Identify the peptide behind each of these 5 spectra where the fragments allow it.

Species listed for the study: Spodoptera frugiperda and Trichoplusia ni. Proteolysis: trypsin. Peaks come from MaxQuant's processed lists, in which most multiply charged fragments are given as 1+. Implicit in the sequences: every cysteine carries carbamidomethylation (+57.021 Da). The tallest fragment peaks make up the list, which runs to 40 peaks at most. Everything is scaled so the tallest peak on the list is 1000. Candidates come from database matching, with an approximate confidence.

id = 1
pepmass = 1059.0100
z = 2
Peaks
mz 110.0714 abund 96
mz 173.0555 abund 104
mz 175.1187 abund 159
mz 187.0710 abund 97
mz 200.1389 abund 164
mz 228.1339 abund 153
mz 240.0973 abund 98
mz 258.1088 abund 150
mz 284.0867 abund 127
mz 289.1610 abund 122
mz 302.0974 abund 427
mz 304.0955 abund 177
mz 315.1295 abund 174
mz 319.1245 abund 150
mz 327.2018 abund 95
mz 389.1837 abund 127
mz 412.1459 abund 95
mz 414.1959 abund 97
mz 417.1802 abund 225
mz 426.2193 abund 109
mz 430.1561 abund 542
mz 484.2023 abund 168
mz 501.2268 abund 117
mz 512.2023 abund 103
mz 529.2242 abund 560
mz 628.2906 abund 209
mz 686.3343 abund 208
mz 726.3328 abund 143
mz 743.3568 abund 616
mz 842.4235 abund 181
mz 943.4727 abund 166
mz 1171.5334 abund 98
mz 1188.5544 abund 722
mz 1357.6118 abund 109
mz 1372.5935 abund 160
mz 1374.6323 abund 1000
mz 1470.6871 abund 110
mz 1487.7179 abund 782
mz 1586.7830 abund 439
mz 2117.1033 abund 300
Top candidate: DGEQVVLWMNTVGPYHNR isolated at M+2
Certainty: confident
Bonds covered: 14 of 17 | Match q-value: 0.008
Fragment assignments:
110.0714  H immonium
173.0555  b2+
175.1187  y1+
187.0710  int. GE
200.1389  int. QV-CO
228.1339  int. QV
240.0973  int. EQ-H2O
258.1088  int. EQ
284.0867  b3-H2O+
289.1610  y2+
302.0974  b3+
315.1295  int. GEQ
327.2018  int. QVV
412.1459  b4-H2O+
414.1959  int. GEQV
426.2193  y3+
430.1561  b4+
501.2268  a5+
512.2023  b5-NH3+
529.2242  b5+
628.2906  b6+
686.3343  y5+
726.3328  y6-NH3+
743.3568  y6+
842.4235  y7+
943.4727  y8+
1171.5334  y10-NH3+
1188.5544  y10+
1357.6118  y11-NH3+
1374.6323  y11+
1470.6871  y12-NH3+
1487.7179  y12+
1586.7830  y13+

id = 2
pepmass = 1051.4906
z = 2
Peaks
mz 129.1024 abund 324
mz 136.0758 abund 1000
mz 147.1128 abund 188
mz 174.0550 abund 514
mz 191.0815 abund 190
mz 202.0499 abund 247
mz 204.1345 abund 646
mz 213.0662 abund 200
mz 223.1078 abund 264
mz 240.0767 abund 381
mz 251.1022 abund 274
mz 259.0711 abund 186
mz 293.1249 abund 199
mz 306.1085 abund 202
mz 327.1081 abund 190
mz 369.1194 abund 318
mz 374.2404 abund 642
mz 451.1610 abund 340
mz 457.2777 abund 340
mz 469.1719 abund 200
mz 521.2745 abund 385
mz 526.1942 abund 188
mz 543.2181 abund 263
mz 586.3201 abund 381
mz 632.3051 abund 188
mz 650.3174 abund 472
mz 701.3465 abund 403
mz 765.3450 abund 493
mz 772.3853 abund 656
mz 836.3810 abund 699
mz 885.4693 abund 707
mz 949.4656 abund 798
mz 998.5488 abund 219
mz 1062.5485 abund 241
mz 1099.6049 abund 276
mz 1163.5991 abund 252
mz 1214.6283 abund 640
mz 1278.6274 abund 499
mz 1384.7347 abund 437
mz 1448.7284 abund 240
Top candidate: YSW[Dioxidation]GQGIDTILADEM[Oxidation]GLGK
Certainty: fairly confident
Precursor mass error: -0.4 ppm | Bonds covered: 15 of 18 | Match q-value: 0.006
Fragment assignments:
129.1024  y1-H2O+
136.0758  Y immonium
147.1128  y1+
204.1345  y2+
223.1078  a2+
251.1022  b2+
306.1085  int. SW[Dioxidation]
374.2404  y4+
451.1610  b3-H2O+
457.2777  y5-CH4SO+
469.1719  b3+
521.2745  y5+
526.1942  b4+
586.3201  y6-CH4SO+
632.3051  y6-H2O+
650.3174  y6+
701.3465  y7-CH4SO+
765.3450  y7+
772.3853  y8-CH4SO+
836.3810  y8+
885.4693  y9-CH4SO+
949.4656  y9+
998.5488  y10-CH4SO+
1062.5485  y10+
1099.6049  y11-CH4SO+
1163.5991  y11+
1214.6283  y12-CH4SO+
1278.6274  y12+
1384.7347  y14-CH4SO+
1448.7284  y14+

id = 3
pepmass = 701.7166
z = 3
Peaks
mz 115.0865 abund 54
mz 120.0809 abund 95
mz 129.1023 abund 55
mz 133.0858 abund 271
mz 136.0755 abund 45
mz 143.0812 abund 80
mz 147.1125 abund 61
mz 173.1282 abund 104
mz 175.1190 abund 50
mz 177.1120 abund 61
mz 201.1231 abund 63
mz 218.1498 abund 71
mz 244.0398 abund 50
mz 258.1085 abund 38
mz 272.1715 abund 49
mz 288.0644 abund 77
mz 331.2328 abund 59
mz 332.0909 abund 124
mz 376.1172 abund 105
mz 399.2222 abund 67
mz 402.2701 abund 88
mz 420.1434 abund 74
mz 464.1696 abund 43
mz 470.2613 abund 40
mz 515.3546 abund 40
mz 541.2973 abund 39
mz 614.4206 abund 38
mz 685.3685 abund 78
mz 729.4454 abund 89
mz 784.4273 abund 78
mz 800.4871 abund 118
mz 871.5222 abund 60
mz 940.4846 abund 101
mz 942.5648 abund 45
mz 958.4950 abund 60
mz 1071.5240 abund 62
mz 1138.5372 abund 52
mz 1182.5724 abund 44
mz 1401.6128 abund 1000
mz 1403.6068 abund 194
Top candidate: SIVTHFVSSMAAAADVLALAK isolated at M+1
Certainty: tentative
Other contenders: SLVTHFVSSMAAAADVLALAK isolated at M+1 (tentative)
These differ only by I and L, which have the same mass.
Fragment assignments (first sequence):
120.0809  F immonium
129.1023  y1-H2O+
147.1125  y1+
173.1282  a2+
201.1231  b2+
218.1498  y2+
258.1085  int. AAD
331.2328  y3+
399.2222  int. ADVL
402.2701  y4+
515.3546  y5+
614.4206  y6+
685.3685  b6+
729.4454  y7+
784.4273  b7+
800.4871  y8+
871.5222  y9+
940.4846  b9-H2O+
942.5648  y10+
958.4950  b9+
1071.5240  b10-H2O+

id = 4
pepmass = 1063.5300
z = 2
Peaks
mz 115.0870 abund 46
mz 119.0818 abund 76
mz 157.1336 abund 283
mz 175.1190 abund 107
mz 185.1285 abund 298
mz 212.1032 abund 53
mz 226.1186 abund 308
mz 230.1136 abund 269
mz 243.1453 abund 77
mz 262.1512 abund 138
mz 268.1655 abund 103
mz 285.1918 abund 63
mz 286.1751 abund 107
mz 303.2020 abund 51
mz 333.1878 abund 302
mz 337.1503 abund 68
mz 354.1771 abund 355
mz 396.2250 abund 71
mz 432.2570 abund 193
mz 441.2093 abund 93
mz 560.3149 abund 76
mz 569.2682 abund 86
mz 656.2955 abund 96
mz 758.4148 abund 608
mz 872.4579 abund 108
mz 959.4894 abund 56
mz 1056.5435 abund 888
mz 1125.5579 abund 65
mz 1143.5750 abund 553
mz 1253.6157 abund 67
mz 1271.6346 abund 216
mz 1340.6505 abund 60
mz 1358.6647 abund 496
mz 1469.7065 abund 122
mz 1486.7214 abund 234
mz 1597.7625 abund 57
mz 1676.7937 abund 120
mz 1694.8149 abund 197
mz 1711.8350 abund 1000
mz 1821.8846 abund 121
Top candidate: AITQPQQSQSPSNPTQVASR isolated at M+1
Certainty: fairly confident
Other contenders: AITQ[Deamidated]PQQSQSPSNPTQVASR (doubtful)
Either deamidation, or the instrument picked a heavier isotope.
Bonds covered: 16 of 19 | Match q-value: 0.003
Fragment assignments (first sequence):
157.1336  a2+
175.1190  y1+
185.1285  b2+
212.1032  int. NP
226.1186  int. QP
230.1136  int. TQ
262.1512  y2+
268.1655  b3-H2O+
286.1751  b3+
333.1878  y3+
354.1771  int. QPQ
396.2250  b4-H2O+
432.2570  y4+
441.2093  int. PQQS
560.3149  y5+
569.2682  int. PQQSQ
656.2955  int. PQQSQS
758.4148  y7+
872.4579  y8+
959.4894  y9+
1056.5435  y10+
1125.5579  y11-H2O+
1143.5750  y11+
1253.6157  b12+
1271.6346  y12+
1340.6505  y13-H2O+
1358.6647  y13+
1469.7065  y14-NH3+
1486.7214  y14+
1597.7625  y15-NH3+
1676.7937  b16-NH3+
1694.8149  y16-NH3+
1711.8350  y16+
1821.8846  y17-H2O+

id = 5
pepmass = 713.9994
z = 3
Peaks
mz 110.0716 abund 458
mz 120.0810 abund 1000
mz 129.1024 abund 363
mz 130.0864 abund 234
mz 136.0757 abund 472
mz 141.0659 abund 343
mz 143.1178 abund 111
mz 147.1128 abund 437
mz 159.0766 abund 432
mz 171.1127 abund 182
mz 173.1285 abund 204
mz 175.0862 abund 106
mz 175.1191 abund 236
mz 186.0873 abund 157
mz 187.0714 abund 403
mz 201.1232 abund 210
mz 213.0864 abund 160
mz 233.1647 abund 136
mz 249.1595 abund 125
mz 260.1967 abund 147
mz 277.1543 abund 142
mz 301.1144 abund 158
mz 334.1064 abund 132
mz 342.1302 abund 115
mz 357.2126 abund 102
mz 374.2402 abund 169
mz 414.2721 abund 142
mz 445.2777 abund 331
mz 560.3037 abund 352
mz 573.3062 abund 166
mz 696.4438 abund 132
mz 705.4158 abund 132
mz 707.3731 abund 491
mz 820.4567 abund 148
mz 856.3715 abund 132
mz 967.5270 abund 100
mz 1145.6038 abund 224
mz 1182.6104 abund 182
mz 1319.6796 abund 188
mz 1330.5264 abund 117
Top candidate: GEM[Oxidation]MDLQHGSAFLFN[Deamidated]ANIK
Certainty: fairly confident
Other contenders: GEMM[Oxidation]DLQHGSAFLFN[Deamidated]ANIK (doubtful)
Positional isomers that this scan does not fully resolve.
Precursor mass error: -0.1 ppm | Bonds covered: 12 of 18 | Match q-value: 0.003
Fragment assignments (first sequence):
110.0716  H immonium
120.0810  F immonium
129.1024  y1-H2O+
130.0864  y1-NH3+
147.1128  y1+
159.0766  a2+
186.0873  int. AN
187.0714  b2+
260.1967  y2+
301.1144  int. N[Deamidated]AN
334.1064  b3+
357.2126  y3-NH3+
374.2402  y3+
445.2777  y4+
560.3037  y5+
707.3731  y6+
820.4567  y7+
967.5270  y8+
1182.6104  y11+
1319.6796  y12+